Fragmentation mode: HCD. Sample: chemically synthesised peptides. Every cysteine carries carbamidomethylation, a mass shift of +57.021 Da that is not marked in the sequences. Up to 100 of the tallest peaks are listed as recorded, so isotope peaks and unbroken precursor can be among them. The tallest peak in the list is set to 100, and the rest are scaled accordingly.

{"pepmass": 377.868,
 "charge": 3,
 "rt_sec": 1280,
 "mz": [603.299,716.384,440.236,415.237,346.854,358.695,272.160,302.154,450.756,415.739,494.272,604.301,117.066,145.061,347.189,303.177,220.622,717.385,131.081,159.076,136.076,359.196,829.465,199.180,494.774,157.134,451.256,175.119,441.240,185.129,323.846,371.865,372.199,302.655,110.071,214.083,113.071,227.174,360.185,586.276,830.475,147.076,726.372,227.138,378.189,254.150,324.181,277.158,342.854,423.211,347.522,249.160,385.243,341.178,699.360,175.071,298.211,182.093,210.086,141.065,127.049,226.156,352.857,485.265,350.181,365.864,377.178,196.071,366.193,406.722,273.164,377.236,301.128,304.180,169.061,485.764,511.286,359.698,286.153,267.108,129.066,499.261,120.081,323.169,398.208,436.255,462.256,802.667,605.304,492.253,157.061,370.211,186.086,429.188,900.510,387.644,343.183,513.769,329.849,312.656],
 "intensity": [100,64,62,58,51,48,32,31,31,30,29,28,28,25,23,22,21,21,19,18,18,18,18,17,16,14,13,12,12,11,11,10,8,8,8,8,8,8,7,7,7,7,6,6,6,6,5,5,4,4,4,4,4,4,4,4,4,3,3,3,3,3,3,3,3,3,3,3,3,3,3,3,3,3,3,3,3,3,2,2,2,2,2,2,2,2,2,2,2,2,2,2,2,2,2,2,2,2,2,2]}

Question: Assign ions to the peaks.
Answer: y1 +R 175.119, y2 +Q 303.177, y3 +H 440.236, y3++ 220.622, y4 +Y 603.299, y4++ 302.154, y5 +L 716.384, y5++ 358.695, y6 +L 829.465, y6++ 415.237, y7 +A 900.510, y7++ 450.756, y8++ +S 494.272, y8+++ 329.849, b2 +GS 145.061, y2-NH3 286.153, y3-NH3 423.211, y4-NH3 586.276, y5-NH3 699.360, y5-NH3++ 350.181, y6-NH3++ 406.722, y8-H2O++ 485.265, b2-H2O 127.049, b3-H2O 214.083, b5-H2O 398.208, b6-H2O 511.286, a2 117.066, precursor-H2O+++ 371.865, SA-CO internal 131.081, SA-H2O internal 141.065, SS-CO internal 147.076, SS-H2O internal 157.061, AL-CO internal 157.134, SA internal 159.076, SS internal 175.071, AL internal 185.129, LL-CO internal 199.180, LL internal 227.174, SAL-H2O internal 254.150, SAL internal 272.160, ALL internal 298.211, YH internal 301.128, SALL internal 385.243, YHQ internal 429.188, imm(H) 110.071, imm(Y) 136.076, SAL internal M+1 273.164, y4++ M+1 302.655, y2 M+1 304.180, y5++ M+1 359.196, y5++ M+2 359.698, precursor-H2O+++ M+1 372.199, y6++ M+1 415.739, y3 M+1 441.240, y7++ M+1 451.256, y8-H2O++ M+1 485.764, y8++ M+1 494.774, y4 M+1 604.301, y4 M+2 605.304, y5 M+1 717.385, y6 M+1 830.475

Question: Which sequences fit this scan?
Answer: GSSALLYHQR
Chance of being right: 0.99